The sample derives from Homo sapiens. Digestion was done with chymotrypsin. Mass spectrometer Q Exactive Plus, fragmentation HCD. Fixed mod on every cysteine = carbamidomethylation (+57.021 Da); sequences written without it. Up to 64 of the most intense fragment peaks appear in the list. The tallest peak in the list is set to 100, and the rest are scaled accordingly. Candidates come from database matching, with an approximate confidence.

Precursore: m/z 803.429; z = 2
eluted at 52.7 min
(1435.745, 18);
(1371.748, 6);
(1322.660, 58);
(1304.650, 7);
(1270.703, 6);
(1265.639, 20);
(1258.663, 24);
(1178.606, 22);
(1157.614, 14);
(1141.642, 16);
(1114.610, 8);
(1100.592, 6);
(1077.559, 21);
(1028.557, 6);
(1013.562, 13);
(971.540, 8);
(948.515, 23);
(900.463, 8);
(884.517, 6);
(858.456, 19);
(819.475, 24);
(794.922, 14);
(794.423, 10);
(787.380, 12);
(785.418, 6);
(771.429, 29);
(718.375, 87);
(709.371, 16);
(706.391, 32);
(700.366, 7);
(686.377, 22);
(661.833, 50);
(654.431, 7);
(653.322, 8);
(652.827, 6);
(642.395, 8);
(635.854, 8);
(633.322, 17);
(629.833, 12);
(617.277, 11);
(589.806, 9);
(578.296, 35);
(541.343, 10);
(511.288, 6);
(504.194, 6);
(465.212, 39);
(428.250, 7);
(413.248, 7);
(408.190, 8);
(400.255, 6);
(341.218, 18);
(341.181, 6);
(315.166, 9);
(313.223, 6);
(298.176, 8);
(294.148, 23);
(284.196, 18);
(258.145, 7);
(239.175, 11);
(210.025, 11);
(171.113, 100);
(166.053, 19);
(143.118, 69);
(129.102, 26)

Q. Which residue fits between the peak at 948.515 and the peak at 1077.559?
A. The difference is 129.044, which corresponds to glutamate (E), residue mass 129.043.

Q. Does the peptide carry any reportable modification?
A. Yep: oxidation on M15.

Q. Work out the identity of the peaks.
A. 166.053 y1, 294.148 y2, 408.190 y3, 465.212 y4, 578.296 y5, 706.391 y6, 819.475 y7, 948.515 y8, 1077.559 y9, 1178.606 y10, 589.806 y10^2, 1265.639 y11, 633.322 y11^2, 1322.660 y12, 661.833 y12^2, 1435.745 y13, 718.375 y13^2, 171.113 b2, 284.196 b3, 341.218 b4, 428.250 b5, 787.380 b8, 900.463 b9, 1028.557 b10, 1141.642 b11, 642.395 y6-64, 884.517 y8-64, 1013.562 y9-64, 1114.610 y10-64, 1258.663 y12-64, 1304.650 y12-18, 629.833 y12-64^2, 652.827 y12-18^2, 653.322 y12-17^2, 1371.748 y13-64, 686.377 y13-64^2, 709.371 y13-18^2, 511.288 b6-18, 143.118 a2, 313.223 a4, 400.255 a5, 771.429 prec-64^2, 794.423 prec-18^2, 794.922 prec-17^2, 258.145 int IGS, 413.248 int KIGN

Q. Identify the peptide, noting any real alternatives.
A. AVIGSTEELKIGNKM[Oxidation]
Assignment confidence: confident
Lower-ranked matches: none close

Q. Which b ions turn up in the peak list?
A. b2, b3, b4, b5, b8, b9, b10 and b11.

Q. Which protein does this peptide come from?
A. Septin-6 (SEPTIN6, Q14141), residues 236 to 250.

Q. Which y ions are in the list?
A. y1, y2, y3, y4, y5, y6, y7, y8, y9, y10, y11, y12 and y13.

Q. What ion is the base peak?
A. The ion at m/z 171.113 is b2, corresponding to the first 2 residues (AV), charge 1+.